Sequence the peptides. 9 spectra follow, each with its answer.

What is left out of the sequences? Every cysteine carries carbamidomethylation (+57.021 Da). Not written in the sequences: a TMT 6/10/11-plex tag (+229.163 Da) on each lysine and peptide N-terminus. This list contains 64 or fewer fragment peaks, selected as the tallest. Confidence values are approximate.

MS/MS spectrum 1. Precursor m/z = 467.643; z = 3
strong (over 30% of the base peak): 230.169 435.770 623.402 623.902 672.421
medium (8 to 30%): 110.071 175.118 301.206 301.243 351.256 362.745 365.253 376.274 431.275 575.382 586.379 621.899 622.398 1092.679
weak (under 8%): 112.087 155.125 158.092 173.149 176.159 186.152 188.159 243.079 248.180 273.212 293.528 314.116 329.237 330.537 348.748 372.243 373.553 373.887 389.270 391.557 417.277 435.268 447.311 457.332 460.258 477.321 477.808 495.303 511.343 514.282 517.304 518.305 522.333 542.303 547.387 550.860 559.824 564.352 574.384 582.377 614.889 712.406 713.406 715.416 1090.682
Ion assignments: y(1) +K (376.27); y(2) +A (447.31); y(4) +PQ (672.42); y(6)^2 +AK (550.86); b(1) +A (301.21); b(2) +A (372.24); b(3)^2 +K (365.25); b(5)^2 +PQ (477.81); a(1) (273.21); whole tag (230.17)
What it could be:
1. AAKPQAK	99%
Chemical formula: C55[13C]12H116N13[15N]3O15; Theoretical neutral mass: 1399.9120 Da; Matched intensity: 24%

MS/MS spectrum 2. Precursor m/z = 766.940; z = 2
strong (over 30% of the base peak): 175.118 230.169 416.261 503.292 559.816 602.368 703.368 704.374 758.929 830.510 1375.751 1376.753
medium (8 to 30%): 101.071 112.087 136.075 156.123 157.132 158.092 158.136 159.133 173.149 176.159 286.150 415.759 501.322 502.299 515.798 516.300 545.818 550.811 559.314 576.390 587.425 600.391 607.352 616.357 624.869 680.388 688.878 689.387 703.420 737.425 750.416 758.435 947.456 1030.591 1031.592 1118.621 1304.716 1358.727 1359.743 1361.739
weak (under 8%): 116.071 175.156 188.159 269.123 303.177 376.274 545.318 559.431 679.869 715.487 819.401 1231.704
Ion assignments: y(1) +R (175.12); y(2) +Q (303.18); y(3) +L (416.26); y(4) +S (503.29); y(6) +AE (703.37); b(1) +K (587.43); b(2) +Q (715.49); b(3) +D (830.51); b(5) +AE (1030.59); b(5)^2 (515.80); b(6)^2 +S (559.31); y(1)-17 (158.09); y(2)-17 (286.15); a(1) (559.43); imm(Q) (101.07); imm(R-17) (112.09); whole tag (230.17)
What it could be:
1. KQDAESLQR	99%
Chemical formula: C59[13C]8H115N17[15N]2O21; Theoretical neutral mass: 1531.8724 Da; Matched intensity: 37%

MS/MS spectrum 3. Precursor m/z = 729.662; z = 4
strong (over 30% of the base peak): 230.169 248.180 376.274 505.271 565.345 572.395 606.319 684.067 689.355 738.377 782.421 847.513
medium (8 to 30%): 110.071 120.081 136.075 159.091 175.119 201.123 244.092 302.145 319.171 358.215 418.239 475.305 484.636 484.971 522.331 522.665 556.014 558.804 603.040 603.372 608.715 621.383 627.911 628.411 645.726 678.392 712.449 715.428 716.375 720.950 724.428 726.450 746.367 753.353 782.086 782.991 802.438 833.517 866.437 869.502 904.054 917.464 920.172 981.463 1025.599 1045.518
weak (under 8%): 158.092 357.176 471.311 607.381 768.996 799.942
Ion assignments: y(1) +K (376.27); y(3) +PV (572.40); y(7)^2 (627.91); y(8)^2 +W (720.95); b(2) +QL (471.31); b(4) +CD (746.37); b(7)^2 +TLR (558.80); b(10)^2 +FPD (738.38); b(15)^3 (782.09); imm(F) (120.08); imm(W) (159.09); whole tag (230.17); y(7)^2 iso1 (628.41); b(15)^3 iso1 (782.42)
What it could be:
1. QLCDTLRFPDWPIKDPVK	90%
Chemical formula: C126[13C]12H218N29[15N]3O34S; Theoretical neutral mass: 2914.6348 Da; Matched intensity: 29%

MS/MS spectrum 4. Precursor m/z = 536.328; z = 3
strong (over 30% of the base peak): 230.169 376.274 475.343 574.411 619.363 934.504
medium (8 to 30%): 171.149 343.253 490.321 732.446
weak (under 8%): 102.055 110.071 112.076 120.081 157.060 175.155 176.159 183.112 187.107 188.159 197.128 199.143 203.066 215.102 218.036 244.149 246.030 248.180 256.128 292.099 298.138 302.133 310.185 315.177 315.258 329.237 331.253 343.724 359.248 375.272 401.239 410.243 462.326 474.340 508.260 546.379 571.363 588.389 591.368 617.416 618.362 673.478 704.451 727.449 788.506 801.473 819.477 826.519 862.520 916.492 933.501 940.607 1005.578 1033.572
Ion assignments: y(1) +K (376.27); y(2) +V (475.34); y(3) +V (574.41); y(4) +V (673.48); y(5) +D (788.51); b(1) +L (343.25); b(2) +F (490.32); b(3) +E (619.36); b(4) +I (732.45); b(5) +S (819.48); b(6) +D (934.50); b(7) +V (1033.57); y(1)-17 (359.25); b(5)-18 (801.47); b(6)-18 (916.49); a(1) (315.26); a(2) (462.33); a(3) (591.37); a(4) (704.45); a(7) (1005.58); VV-28 internal (171.15); DV-28 internal (187.11); VV internal (199.14); SD internal (203.07); DV internal (215.10); SDV internal (302.13); imm(E) (102.06); imm(F) (120.08); whole tag (230.17)
What it could be:
1. LFEISDVVVK	99%
Chemical formula: C70[13C]8H129N13[15N]2O20; Theoretical neutral mass: 1605.9747 Da; Matched intensity: 88%

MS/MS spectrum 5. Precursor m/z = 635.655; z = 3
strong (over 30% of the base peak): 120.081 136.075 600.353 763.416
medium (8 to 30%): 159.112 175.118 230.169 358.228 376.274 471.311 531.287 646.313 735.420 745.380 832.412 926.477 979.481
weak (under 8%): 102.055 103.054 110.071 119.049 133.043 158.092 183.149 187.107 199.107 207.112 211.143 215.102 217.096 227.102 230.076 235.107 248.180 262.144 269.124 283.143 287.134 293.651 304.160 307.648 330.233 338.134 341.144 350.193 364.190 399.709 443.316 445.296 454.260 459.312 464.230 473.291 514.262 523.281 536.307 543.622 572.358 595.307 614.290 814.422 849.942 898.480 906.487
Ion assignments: y(1) +R (175.12); y(2) +E (304.16); y(4) +NL (531.29); y(5) +D (646.31); y(6) +V (745.38); y(7) +S (832.41); y(8) +F (979.48); b(1) +Q (358.23); b(2) +I (471.31); b(3) +E (600.35); b(4) +Y (763.42); b(5) +Y (926.48); y(1)-17 (158.09); y(2)-17 (287.13); y(4)-17 (514.26); y(6)-18^2 (364.19); a(1) (330.23); a(2) (443.32); a(3) (572.36); a(4) (735.42); a(5) (898.48); SV-28 internal (159.11); SV internal (187.11); FS-28 internal (207.11); VD internal (215.10); FS-18 internal (217.10); DN internal (230.08); FS internal (235.11); imm(E) (102.06); imm(F) (120.08); imm(Y) (136.08); whole tag (230.17)
What it could be:
1. QIEYYFSVDNLER	99%
Chemical formula: C84[13C]4H130N19[15N]O27; Theoretical neutral mass: 1903.9519 Da; Matched intensity: 80%

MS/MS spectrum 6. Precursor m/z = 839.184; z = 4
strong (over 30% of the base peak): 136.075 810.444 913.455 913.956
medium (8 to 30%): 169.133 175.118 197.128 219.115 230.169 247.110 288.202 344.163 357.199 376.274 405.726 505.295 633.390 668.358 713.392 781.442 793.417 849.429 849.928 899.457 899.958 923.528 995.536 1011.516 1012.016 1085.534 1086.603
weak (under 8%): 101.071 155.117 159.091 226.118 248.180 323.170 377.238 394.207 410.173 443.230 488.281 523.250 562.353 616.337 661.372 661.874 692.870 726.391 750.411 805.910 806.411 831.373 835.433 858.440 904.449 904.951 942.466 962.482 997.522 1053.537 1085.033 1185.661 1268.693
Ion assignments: y(1) +R (175.12); y(2) +L (288.20); y(4) +AE (488.28); y(5) +Q (616.34); y(6) +P (713.39); y(6)^2 (357.20); y(7) +P (810.44); y(7)^2 (405.73); y(8) +I (923.53); y(10) +VY (1185.66); b(1) +F (377.24); b(3) +GA (505.30); b(4) +Y (668.36); b(5) +I (781.44); b(7) +VD (995.54); b(10)^2 +GLR (661.37); b(12)^2 +EC (805.91); b(13)^2 +S (849.43); b(14)^2 +Q (913.46); b(16)^2 +PV (1011.52); b(17)^2 +M(+15.99) (1085.03); y(7)-17 (793.42); y(11)-64 (1268.69); b(14)-18^2 (904.45); b(14)-17^2 (904.95); PV-28 internal (169.13); PV internal (197.13); VM(+15.99)-28 internal (219.12); QP internal (226.12); VM(+15.99) internal (247.11); PPQ internal (323.17); PVM(+15.99) internal (344.16); PPQA internal (394.21); M(+15.99)VY internal (410.17); PVM(+15.99)V internal (443.23); PPQAE internal (523.25); imm(Q) (101.07); imm(Y) (136.08); whole tag (230.17); b(10)^2 iso1 (661.87); b(12)^2 iso1 (806.41); b(13)^2 iso1 (849.93); b(14)^2 iso1 (913.96); b(16)^2 iso1 (1012.02); b(17)^2 iso1 (1085.53)
What it could be:
1. FGAYIVDGLRECSQPVM(+15.99)VYIPPQAELR	99%
Chemical formula: C148[13C]4H238N37[15N]O43S2; Theoretical neutral mass: 3352.7151 Da; Matched intensity: 83%

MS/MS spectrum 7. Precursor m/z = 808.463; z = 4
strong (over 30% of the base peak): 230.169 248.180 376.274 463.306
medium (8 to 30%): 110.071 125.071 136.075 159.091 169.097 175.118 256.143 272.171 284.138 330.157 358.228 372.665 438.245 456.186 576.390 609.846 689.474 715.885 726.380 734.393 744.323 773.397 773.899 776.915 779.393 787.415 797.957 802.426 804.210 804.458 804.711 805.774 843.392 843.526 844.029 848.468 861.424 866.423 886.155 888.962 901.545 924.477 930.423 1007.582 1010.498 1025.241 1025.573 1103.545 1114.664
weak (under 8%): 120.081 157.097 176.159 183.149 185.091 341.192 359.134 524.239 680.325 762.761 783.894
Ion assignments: y(1) +K (376.27); y(2) +S (463.31); y(3) +L (576.39); y(4) +L (689.47); y(8) (1114.66); y(11)^2 +LKT (843.53); b(1) +Q (358.23); b(5) (861.42); b(6)^2 +K (609.85); b(8)^2 +PD (715.89); b(9)^2 +D (773.40); p-17^4 (804.21); imm(W) (159.09); whole tag (230.17); b(9)^2 iso1 (773.90); p-17^4 iso1 (804.46); p-17^4 iso2 (804.71); y(11)^2 iso1 (844.03)
What it could be:
1. QSTWEKPDDLKTPAEQLLSK	99%
Chemical formula: C134[13C]16H244N30[15N]4O43; Theoretical neutral mass: 3229.8370 Da; Matched intensity: 40%

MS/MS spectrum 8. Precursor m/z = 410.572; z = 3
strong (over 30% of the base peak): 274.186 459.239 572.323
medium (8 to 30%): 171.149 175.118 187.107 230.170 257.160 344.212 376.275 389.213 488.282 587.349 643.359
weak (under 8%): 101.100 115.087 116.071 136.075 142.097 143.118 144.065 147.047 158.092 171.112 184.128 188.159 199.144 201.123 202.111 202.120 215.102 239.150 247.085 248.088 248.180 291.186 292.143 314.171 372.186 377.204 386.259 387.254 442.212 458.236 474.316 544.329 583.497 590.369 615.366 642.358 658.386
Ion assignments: y(1) +R (175.12); y(2) +V (274.19); y(3) +D (389.21); y(4) +V (488.28); y(5) +V (587.35); y(6) +A (658.39); b(1) +N (344.21); b(2) +D (459.24); b(3) +L (572.32); b(4) +A (643.36); y(1)-17 (158.09); y(2)-17 (257.16); y(3)-17 (372.19); b(2)-17 (442.21); a(3) (544.33); a(4) (615.37); AV-28 internal (143.12); AV internal (171.11); VV-28 internal (171.15); VD-28 internal (187.11); VV internal (199.14); VD internal (215.10); VVD internal (314.17); whole tag (230.17)
What it could be:
1. NDLAVVDVR	99%
Chemical formula: C50[13C]4H93N14[15N]O17; Theoretical neutral mass: 1228.6978 Da; Matched intensity: 84%

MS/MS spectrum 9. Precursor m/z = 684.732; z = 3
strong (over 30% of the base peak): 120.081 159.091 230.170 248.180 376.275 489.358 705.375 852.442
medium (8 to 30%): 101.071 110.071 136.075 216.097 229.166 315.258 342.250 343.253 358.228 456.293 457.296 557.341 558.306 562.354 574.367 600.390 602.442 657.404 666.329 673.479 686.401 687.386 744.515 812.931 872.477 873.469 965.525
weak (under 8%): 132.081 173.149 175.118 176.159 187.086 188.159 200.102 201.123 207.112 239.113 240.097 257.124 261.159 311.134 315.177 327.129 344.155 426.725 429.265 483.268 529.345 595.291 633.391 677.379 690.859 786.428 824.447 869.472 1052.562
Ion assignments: y(1) +K (376.28); y(2) +L (489.36); y(3) +L (602.44); y(4) +A (673.48); y(5) +A (744.52); b(1) +Q (358.23); b(2) +A (429.27); b(3) +E (558.31); b(4) +F (705.38); b(5) +F (852.44); b(6) +L (965.53); b(7) +S (1052.56); a(4) (677.38); a(5) (824.45); QA internal (200.10); LS internal (201.12); SQ internal (216.10); QQ internal (257.12); FL internal (261.16); SQQ internal (344.16); imm(Q) (101.07); imm(F) (120.08); whole tag (230.17)
What it could be:
1. QAEFFLSQQAALLK	99%
Chemical formula: C90[13C]8H156N20[15N]2O25; Theoretical neutral mass: 2051.1821 Da; Matched intensity: 56%

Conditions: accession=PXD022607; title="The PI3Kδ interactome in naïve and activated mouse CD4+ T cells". The sample was prepared from Mus musculus. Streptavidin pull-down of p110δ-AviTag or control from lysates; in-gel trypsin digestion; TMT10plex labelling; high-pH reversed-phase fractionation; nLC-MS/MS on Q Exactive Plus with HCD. Digested with trypsin. For these measurements the instrument was Q Exactive Plus and fragmentation was done by HCD.